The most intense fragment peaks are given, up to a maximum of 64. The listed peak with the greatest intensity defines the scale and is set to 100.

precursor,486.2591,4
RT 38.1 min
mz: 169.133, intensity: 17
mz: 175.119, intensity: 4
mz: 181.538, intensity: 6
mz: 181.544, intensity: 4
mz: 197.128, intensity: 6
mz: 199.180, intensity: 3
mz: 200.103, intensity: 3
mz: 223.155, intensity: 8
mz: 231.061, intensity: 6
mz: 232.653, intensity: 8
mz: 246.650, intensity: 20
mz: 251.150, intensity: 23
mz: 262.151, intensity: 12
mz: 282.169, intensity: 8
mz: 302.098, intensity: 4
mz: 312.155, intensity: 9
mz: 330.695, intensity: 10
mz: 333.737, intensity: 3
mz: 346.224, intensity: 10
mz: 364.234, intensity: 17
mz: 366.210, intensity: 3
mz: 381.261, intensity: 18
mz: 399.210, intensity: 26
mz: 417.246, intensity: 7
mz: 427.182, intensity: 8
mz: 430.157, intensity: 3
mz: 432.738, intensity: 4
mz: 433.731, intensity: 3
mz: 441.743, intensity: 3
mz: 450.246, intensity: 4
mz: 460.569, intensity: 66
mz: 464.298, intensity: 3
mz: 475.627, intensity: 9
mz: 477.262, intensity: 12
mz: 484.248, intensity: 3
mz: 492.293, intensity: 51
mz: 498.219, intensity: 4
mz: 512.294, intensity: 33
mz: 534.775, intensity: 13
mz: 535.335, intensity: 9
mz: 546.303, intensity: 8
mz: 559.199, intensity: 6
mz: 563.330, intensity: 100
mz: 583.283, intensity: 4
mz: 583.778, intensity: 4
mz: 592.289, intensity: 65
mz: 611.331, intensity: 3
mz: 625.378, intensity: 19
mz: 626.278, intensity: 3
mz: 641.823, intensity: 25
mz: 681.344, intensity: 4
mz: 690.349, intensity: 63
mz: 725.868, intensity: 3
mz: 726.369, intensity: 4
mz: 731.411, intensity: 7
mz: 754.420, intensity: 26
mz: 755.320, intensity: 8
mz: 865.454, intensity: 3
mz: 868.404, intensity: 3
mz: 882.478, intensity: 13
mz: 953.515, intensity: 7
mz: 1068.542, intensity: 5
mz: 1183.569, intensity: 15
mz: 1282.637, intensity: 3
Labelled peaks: int(PV-CO) (169.133); y1 (175.119); int(PV) (197.128); int(QA) (200.103); a2 (223.155); int(DD) (231.061); b4(2+) (246.650); b2 (251.150); y2 (262.151); b5(2+) (282.169); int(DDA) (302.098); int(PVD) (312.155); b6(2+) (330.695); b3-H2O (346.224); b3 (364.234); y3 (399.210); int(PVDD) (427.182); int(DDAQ) (430.157); y7-H2O(2+) (432.738); y7(2+) (441.743); y12(3+) (460.569); a4 (464.298); y8(2+) (477.262); y13(3+) (484.248); b4 (492.293); int(PVDDA) (498.219); y4 (512.294); y9(2+) (534.775); a5 (535.335); b5-NH3 (546.303); b5 (563.330); y10-H2O(2+) (583.283); y10-NH3(2+) (583.778); y10(2+) (592.289); y5 (625.378); int(PVDDAQ) (626.278); y11(2+) (641.823); y12-H2O(2+) (681.344); y12(2+) (690.349); y13(2+) (725.868); y13(2+) iso1 (726.369); y6 (754.420); y7-NH3 (865.454); y7 (882.478); y8 (953.515); y9 (1068.542); y10 (1183.569); y11 (1282.637)
Candidate: HLLQAPVDDAQEILHSR (0.99)
Chemical formula: C84H136N26O27; Precursor error: +0.2 ppm; Intensity explained: 89%; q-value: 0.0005; From protein: Protein transport protein Sec23A (SEC23A, Q15436); Location: 683-699

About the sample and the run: The sample material stems from Homo sapiens. Recorded for this sample: treatment: in situ SDA crosslinking with UV; fraction: SEC fraction 8. The digest was prepared with trypsin. Analysis was carried out on Orbitrap Eclipse.